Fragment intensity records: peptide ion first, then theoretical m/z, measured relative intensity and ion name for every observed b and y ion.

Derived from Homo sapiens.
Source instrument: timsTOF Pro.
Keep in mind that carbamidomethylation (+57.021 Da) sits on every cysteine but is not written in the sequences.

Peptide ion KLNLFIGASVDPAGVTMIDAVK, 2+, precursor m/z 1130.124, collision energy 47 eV
356.229=95.4 <b3>
616.382=83.7 <b5>
729.466=68.6 <b6>
1043.625=100.0 <b10>
1101.597=87.2 <y11>
1158.652=38.4 <b11>
1473.762=39.5 <y15>
1643.867=10.5 <y17>

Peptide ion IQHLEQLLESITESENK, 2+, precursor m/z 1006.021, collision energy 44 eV
379.209=64.3 <b3>
477.230=84.3 <y4>
621.336=48.6 <b5>
707.321=61.4 <y6>
749.394=61.4 <b6>
862.478=52.1 <b7>
975.562=100.0 <b8>
1149.563=49.3 <y10>
1262.647=39.3 <y11>
1519.749=38.6 <y13>

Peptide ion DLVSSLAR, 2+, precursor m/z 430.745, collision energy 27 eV
328.187=100.0 <b3>
359.240=61.5 <y3>
446.272=63.5 <y4>
533.304=87.2 <y5>
632.373=100.0 <y6>
745.457=35.8 <y7>

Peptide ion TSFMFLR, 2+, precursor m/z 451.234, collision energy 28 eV
288.203=24.6 <y2>
435.271=26.3 <y3>
566.312=100.0 <y4>
713.380=39.5 <y5>
800.412=22.8 <y6>

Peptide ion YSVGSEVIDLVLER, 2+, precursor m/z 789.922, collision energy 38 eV
251.103=49.6 <b2>
304.162=44.8 <y2>
407.193=62.1 <b4>
417.246=85.4 <y3>
494.225=23.7 <b5>
516.314=33.6 <y4>
623.267=35.8 <b6>
629.398=23.3 <y5>
722.336=43.5 <b7>
744.425=100.0 <y6>
835.420=23.7 <b8>
857.509=72.9 <y7>
950.447=17.2 <b9>
956.578=68.1 <y8>
1063.531=38.4 <b10>
1085.620=43.5 <y9>
1172.652=24.6 <y10>
1229.674=40.5 <y11>
1328.742=18.1 <y12>

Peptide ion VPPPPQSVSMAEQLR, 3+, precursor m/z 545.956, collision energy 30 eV
294.181=50.0 <b3>
416.262=100.0 <y3>
417.711=82.8 <y7(2+)>
616.341=59.4 <y5>
616.345=60.9 <b6>
671.843=89.1 <y12(2+)>
747.382=68.0 <y6>
802.446=75.0 <b8>
834.414=50.0 <y7>
889.478=80.5 <b9>
1020.514=44.5 <y9>

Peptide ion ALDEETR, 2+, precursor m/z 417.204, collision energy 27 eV
276.167=10.1 <y2>
300.155=3.3 <b3>
405.209=12.0 <y3>
534.252=24.0 <y4>
649.279=100.0 <y5>
762.363=13.4 <y6>

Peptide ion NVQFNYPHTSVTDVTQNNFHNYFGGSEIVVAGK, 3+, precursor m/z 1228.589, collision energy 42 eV
342.177=44.4 <b3>
766.352=52.6 <b6>
916.510=42.1 <y10>
1063.578=65.5 <y11>
1101.511=17.0 <b9>
1172.541=55.6 <b20(2+)>
1226.642=55.0 <y12>
1229.562=100.0 <b21(2+)>
1459.707=55.0 <y27(2+)>

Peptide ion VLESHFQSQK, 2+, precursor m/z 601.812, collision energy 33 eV
362.203=100.0 <y3>
637.330=49.4 <y5>
713.362=25.8 <b6>
774.389=51.1 <y6>
861.421=64.8 <y7>
990.464=48.3 <y8>

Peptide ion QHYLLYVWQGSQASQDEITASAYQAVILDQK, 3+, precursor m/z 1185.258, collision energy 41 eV
503.282=89.5 <y4>
616.366=72.6 <y5>
655.356=41.9 <b5>
786.472=71.8 <y7>
818.420=39.5 <b6>
914.531=46.0 <y8>
917.488=33.9 <b7>
1074.013=74.2 <b18(2+)>
1133.563=67.7 <y21(2+)>
1148.631=84.7 <y10>
1160.056=83.9 <b20(2+)>
1203.572=66.9 <b21(2+)>
1226.104=70.2 <y23(2+)>
1235.663=50.0 <y11>
1288.647=100.0 <b10>
1320.622=85.5 <b23(2+)>
1407.748=46.0 <y13>

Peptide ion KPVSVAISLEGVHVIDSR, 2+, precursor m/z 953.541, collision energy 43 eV
325.223=100.0 <b3>
490.262=91.5 <y4>
695.445=67.0 <b7>
726.389=76.6 <y6>
782.477=78.7 <b8>
825.458=45.8 <y7>
882.479=81.9 <y8>
1011.522=52.1 <y9>
1024.604=47.9 <b10>
1180.694=70.2 <b12>

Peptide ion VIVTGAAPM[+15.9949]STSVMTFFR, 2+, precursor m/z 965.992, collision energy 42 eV
413.276=51.3 <b4>
570.303=95.7 <y4>
612.372=100.0 <b7>
701.344=84.3 <y5>
800.412=22.6 <y6>
887.444=76.5 <y7>
988.492=60.0 <y8>
1044.539=56.5 <b11>
1319.612=59.1 <y11>

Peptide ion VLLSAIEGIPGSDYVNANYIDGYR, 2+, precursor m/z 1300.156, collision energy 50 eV
395.204=96.2 <y3>
726.440=90.0 <b7>
783.461=100.0 <b8>
896.545=78.8 <b9>
900.421=58.7 <y7>